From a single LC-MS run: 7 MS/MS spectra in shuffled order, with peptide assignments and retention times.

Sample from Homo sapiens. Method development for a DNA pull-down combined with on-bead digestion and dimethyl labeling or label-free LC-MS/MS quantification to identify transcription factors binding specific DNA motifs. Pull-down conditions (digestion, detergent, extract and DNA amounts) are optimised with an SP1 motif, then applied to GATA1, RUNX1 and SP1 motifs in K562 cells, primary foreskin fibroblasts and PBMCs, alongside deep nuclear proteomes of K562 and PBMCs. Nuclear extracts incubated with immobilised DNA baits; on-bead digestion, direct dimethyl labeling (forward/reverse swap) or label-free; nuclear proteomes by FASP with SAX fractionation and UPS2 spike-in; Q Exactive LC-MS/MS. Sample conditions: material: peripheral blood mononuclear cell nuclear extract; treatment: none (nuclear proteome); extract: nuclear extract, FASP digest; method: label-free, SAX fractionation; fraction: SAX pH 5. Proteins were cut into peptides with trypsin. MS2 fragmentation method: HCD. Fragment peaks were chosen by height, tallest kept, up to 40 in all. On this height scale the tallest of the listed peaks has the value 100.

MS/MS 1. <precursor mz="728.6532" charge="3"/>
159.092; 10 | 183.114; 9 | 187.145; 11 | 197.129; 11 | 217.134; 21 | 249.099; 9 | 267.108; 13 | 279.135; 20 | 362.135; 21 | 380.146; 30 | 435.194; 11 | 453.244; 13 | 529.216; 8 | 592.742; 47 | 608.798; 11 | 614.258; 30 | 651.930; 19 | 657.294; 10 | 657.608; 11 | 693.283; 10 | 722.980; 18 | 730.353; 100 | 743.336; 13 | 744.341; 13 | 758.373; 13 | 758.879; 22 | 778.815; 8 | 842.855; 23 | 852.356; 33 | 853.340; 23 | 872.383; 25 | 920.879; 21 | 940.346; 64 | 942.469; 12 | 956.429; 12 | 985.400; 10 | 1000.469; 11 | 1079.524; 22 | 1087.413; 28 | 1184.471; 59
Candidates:
#1 LTEHFDEKPFSC[Carbamidomethyl]EEC[Carbamidomethyl]GAK | 99%
What each peak is:
ion	m/z
y4	435.194
y6	693.283
y8	940.346
y9	1087.413
y10	1184.471
y10^2	592.742
y13^2	778.815
y14^2	852.356
y15^2	920.879
y15^3	614.258
y16^2	985.400
b6	743.336
b7	872.383
b8	1000.469
b2-H2O	197.129
b9-H2O	1079.524
a2	187.145
prec-NH3^3	722.980
EH-H2O internal	249.099
EH internal	267.108
Eluted at 65.6 min

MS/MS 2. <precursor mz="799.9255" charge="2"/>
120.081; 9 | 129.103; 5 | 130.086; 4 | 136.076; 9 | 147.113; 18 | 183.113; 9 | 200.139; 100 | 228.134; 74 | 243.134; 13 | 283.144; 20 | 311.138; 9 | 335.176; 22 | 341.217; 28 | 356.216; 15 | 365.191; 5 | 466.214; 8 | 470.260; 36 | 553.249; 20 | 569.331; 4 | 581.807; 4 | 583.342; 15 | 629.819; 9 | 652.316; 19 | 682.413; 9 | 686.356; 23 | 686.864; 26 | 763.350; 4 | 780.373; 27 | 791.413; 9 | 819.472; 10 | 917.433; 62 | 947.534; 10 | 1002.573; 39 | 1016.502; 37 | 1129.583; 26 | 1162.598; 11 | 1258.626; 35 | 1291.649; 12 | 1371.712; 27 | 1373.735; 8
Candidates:
#1 NIIELVHQVSMGMK | 99%
What each peak is:
ion	m/z
y1	147.113
y3	335.176
y4	466.214
y5	553.249
y6	652.316
y7	780.373
y8	917.433
y9	1016.502
y10	1129.583
y11	1258.626
y11^2	629.819
y12	1371.712
y12^2	686.356
b2	228.134
b3	341.217
b4	470.260
b5	583.342
b6	682.413
b7	819.472
b8	947.534
y1-H2O	129.103
y1-NH3	130.086
y7-NH3	763.350
a2	200.139
prec-NH3^2	791.413
IE internal	243.134
IIE internal	356.216
VHQ internal	365.191
Eluted at 206.7 min

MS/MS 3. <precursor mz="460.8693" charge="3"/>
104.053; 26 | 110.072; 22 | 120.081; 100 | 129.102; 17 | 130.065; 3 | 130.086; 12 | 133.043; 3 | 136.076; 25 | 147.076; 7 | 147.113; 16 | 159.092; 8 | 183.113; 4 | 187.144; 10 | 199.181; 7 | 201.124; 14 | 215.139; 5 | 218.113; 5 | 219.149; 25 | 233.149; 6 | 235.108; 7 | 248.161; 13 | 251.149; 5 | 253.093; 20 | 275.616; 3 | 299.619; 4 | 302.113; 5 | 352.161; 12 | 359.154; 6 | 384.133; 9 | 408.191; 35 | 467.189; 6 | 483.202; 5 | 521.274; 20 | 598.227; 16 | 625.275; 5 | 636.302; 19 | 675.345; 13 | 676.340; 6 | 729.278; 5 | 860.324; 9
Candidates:
#1 MDHVDFDIC[Carbamidomethyl]TK | 99%
What each peak is:
ion	m/z
y1	147.113
y2	248.161
y3	408.191
y4	521.274
y5	636.302
y10^2	625.275
b3	384.133
b4	483.202
b5	598.227
b5^2	299.619
b7	860.324
y1-H2O	129.102
y1-NH3	130.086
DH internal	253.093
DHV internal	352.161
DHVD internal	467.189
immonium M	104.053
immonium H	110.072
immonium F	120.081
immonium C(cam)	133.043
Eluted at 85.0 min

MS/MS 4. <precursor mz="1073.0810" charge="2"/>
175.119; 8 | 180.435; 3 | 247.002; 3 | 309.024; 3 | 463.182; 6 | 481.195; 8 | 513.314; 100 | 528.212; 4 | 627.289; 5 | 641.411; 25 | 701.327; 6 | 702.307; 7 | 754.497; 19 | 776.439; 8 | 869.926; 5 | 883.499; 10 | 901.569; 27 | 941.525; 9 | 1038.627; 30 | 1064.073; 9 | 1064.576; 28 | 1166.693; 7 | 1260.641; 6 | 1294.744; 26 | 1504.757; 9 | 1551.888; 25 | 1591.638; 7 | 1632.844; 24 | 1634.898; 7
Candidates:
#1 YTDTLGSIQQHFLKPLQR | 99%
What each peak is:
ion	m/z
y1	175.119
y4	513.314
y5	641.411
y6	754.497
y7	901.569
y8	1038.627
y9	1166.693
y10	1294.744
y13	1551.888
y13^2	776.439
y15^2	883.499
b4	481.195
b13	1504.757
b14	1632.844
b4-H2O	463.182
prec-H2O^2	1064.073
prec-NH3^2	1064.576
Eluted at 165.9 min

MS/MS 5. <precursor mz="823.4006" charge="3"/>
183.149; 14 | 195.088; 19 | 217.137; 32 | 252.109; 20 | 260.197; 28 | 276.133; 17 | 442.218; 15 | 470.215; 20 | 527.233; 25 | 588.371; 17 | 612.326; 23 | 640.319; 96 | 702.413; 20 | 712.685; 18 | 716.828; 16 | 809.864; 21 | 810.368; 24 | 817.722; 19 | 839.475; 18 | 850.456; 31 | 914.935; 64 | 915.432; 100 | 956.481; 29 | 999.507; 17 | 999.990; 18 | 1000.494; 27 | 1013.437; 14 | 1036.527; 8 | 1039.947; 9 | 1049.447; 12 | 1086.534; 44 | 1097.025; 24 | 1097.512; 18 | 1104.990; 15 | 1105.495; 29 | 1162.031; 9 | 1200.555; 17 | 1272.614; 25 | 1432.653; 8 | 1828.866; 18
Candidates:
#1 FQGHGIPIWC[Carbamidomethyl]WSC[Carbamidomethyl]HNGSALLK | 99%
What each peak is:
ion	m/z
y2	260.197
y6	588.371
y7	702.413
y8	839.475
y9	999.507
y10	1086.534
y11	1272.614
y12	1432.653
y12^2	716.828
y13^2	809.864
y15	1828.866
y15^2	914.935
y17^2	999.990
y19^2	1097.025
b2	276.133
b4	470.215
b5	527.233
b6	640.319
b8	850.456
b9	1036.527
b19^2	1104.990
b18-NH3^2	1039.947
a4	442.218
a6	612.326
prec-NH3^3	817.722
GH internal	195.088
HN internal	252.109
y13^2+i	810.368
y15^2+i	915.432
y17^2+i	1000.494
b19^2+i	1105.495
Eluted at 175.9 min

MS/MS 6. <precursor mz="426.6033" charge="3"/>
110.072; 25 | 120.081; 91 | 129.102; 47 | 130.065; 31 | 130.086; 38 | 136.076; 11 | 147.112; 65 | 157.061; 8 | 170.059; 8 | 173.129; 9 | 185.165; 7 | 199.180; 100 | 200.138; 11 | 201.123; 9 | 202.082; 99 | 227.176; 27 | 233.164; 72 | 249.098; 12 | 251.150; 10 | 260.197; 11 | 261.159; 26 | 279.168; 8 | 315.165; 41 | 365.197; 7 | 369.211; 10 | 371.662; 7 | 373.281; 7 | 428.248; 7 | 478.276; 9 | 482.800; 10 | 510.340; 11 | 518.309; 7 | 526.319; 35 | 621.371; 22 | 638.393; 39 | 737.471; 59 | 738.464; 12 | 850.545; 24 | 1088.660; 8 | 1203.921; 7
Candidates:
#1 ILSNLVQHILK | 99%
What each peak is:
ion	m/z
y1	147.112
y2	260.197
y3	373.281
y4	510.340
y5	638.393
y6	737.471
y7	850.545
y8^2	482.800
y9^2	526.319
b2	227.176
b4	428.248
y1-H2O	129.102
y1-NH3	130.086
y5-NH3	621.371
a2	199.180
LS-CO internal	173.129
LS internal	201.123
SN internal	202.082
HI internal	251.150
LSN internal	315.165
LVQH internal	478.276
immonium H	110.072
Eluted at 152.2 min

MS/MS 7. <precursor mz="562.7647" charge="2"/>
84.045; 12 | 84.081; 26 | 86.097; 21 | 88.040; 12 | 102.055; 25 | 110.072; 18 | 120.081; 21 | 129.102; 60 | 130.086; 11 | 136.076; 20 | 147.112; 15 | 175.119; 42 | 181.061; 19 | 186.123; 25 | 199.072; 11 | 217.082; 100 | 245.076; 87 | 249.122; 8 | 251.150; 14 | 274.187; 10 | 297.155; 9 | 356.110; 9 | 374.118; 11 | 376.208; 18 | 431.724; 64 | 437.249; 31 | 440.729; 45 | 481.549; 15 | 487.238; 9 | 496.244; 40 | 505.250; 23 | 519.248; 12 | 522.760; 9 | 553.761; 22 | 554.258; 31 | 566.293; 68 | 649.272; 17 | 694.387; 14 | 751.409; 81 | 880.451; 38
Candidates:
#1 DEEGKEYVR | 99%
What each peak is:
ion	m/z
y1	175.119
y2	274.187
y3	437.249
y4	566.293
y5	694.387
y6	751.409
y6^2	376.208
y7	880.451
y7^2	440.729
y8^2	505.250
b2	245.076
b3	374.118
y7-H2O^2	431.724
y8-H2O^2	496.244
b3-H2O	356.110
a1	88.040
a2	217.082
prec-H2O^2	553.761
GK internal	186.123
immonium E-H2O	84.045
immonium K-NH3	84.081
immonium E	102.055
immonium Y	136.076
Eluted at 13.1 min